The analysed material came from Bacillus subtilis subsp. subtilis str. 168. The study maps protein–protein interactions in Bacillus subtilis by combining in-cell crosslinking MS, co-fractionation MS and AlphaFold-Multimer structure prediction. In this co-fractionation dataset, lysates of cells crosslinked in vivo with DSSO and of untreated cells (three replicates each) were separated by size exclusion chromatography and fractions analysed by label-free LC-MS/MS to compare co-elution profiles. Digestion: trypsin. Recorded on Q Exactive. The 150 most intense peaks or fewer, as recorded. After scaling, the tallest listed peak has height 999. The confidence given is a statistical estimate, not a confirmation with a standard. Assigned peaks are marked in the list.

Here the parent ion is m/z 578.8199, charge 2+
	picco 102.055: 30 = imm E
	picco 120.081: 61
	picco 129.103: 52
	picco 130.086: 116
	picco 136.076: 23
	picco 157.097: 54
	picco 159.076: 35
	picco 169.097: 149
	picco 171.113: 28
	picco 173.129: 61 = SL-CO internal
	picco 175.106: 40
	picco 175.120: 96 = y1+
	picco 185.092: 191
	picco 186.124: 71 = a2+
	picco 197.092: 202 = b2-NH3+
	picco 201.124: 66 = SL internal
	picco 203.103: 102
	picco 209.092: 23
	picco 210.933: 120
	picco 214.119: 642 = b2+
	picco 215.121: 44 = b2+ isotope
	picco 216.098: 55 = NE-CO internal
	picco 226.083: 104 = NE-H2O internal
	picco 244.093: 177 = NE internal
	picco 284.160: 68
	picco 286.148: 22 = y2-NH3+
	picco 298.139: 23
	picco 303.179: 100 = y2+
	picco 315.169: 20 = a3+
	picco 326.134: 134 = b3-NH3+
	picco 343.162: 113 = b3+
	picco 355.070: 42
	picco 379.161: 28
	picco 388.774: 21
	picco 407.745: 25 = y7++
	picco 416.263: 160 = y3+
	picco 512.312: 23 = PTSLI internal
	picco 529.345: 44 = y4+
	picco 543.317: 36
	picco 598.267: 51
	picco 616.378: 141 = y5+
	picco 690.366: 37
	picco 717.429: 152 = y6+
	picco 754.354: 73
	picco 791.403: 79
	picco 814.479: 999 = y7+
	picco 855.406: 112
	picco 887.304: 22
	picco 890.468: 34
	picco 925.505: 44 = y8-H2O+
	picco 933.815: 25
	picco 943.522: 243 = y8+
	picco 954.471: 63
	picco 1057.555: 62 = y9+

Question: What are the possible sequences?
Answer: VNEPTSLIQR
Reliability: near certain
Alternative assignments: none in contention